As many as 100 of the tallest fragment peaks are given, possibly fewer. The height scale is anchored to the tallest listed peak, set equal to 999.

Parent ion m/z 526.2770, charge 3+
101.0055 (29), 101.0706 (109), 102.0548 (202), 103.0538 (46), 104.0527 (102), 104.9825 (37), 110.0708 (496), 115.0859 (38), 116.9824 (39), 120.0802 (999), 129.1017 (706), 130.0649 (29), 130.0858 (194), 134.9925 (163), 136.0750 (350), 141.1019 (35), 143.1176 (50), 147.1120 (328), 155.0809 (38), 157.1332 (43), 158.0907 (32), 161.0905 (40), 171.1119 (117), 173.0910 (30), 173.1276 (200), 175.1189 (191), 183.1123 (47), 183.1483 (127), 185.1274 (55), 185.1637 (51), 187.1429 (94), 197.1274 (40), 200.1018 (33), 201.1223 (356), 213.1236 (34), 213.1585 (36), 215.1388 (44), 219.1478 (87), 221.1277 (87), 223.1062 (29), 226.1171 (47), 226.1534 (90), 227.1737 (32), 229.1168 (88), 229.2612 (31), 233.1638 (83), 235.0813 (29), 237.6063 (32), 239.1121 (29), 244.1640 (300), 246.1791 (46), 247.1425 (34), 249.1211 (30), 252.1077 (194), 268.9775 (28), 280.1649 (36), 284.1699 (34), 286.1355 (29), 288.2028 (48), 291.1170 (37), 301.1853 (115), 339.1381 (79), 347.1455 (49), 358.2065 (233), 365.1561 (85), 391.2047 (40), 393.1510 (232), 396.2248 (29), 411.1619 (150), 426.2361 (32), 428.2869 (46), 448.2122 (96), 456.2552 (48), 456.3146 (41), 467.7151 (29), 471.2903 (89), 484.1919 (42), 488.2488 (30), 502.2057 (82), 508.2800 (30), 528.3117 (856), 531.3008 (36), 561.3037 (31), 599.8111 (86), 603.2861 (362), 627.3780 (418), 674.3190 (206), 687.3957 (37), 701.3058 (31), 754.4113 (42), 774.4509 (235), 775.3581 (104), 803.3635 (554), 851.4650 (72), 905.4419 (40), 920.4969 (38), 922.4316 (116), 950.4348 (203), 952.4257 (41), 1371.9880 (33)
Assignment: ARYPDAEFVGIGGPK (99%)
Modifications: none
Formula: C72H109N19O21
Monoisotopic mass: 1575.8045 Da
Error: +2.9 ppm
Explained intensity: 57%
Bonds covered: 11 of 14
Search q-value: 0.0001
From protein: Lipid-A-disaccharide synthase (lpxB, Q9KPW5)
Organism: Vibrio cholerae
Observed mass: 1575.809 Da
Residues the ladder does not order: A1-Y3, P4-D5
Marked peaks: Imm-F (120.0802), y6 (528.3117), y1-18 (129.1017), b7 (803.3635), y7 (627.3780), b5 (603.2861), Imm-Y (136.0750), y1 (147.1120), y2 (244.1640), y8 (774.4509), y4 (358.2065), b6 (674.3190), b8 (950.4348), Imm-E (102.0548), y1-17 (130.0858), int. GI (171.1119), a8 (922.4316), y3 (301.1853), y2-18 (226.1534), y5 (471.2903), int. FV-28 (219.1478), int. GI-28 (143.1176), b3 (391.2047), int. GP (155.0809), int. FV (247.1425)

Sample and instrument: Organism of origin: Vibrio cholerae O1 biovar El Tor str. N16961. Experimental condition: material: cell lysate immunoprecipitate; genotype: wild type with SPA-tagged vcdP over-expression plasmid; treatment: anti-FLAG pull-down; medium: LB; time: mid-log phase. The sample was digested using trypsin. The instrument in this experiment was Q Exactive Plus; ions were fragmented by HCD.